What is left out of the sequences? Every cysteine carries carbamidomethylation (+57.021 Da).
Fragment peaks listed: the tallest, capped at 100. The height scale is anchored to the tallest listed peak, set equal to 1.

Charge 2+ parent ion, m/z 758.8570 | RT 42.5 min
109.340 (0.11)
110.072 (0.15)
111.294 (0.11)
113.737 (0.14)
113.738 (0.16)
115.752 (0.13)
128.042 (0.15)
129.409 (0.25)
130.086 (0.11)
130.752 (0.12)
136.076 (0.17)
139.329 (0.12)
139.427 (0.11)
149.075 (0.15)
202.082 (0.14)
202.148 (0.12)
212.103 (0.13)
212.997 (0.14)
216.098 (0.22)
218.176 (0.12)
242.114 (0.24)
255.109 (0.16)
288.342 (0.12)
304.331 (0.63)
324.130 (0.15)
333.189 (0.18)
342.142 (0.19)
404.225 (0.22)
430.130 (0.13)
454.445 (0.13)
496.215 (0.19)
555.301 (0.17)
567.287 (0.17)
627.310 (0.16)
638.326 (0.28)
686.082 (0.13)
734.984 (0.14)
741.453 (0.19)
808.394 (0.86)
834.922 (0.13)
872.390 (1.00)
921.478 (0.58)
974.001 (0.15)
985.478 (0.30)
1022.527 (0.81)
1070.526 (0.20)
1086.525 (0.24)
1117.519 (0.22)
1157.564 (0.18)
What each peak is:
y3 +GTR	333.19
y4 +A	404.23
y5 +Y	567.29
y6 +A	638.33
y8 +SM[Oxidation]	872.39
y9 +L	985.48
y10 +T	1086.53
y11 +A	1157.56
b3 +AGS	216.10
y8-CH4SO	808.39
y9-CH4SO	921.48
y10-CH4SO	1022.53
b4-H2O	255.11
b5-H2O	342.14
b8-H2O	627.31
internal GSG	202.08
imm. Y	136.08
Rank 1: AGSGSATLSM[Oxidation]AYAGTR (99%)
Formula: C61H101N19O24S
Mass error: +0.5 ppm
Bond coverage: 9 of 15
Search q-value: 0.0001
Precursor neutral mass: 1515.699 Da
Residues the ladder does not order: A1-S3, G4-S5, S9-M10, G14-R16

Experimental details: Cleaved with trypsin. Analysis was carried out on Q Exactive.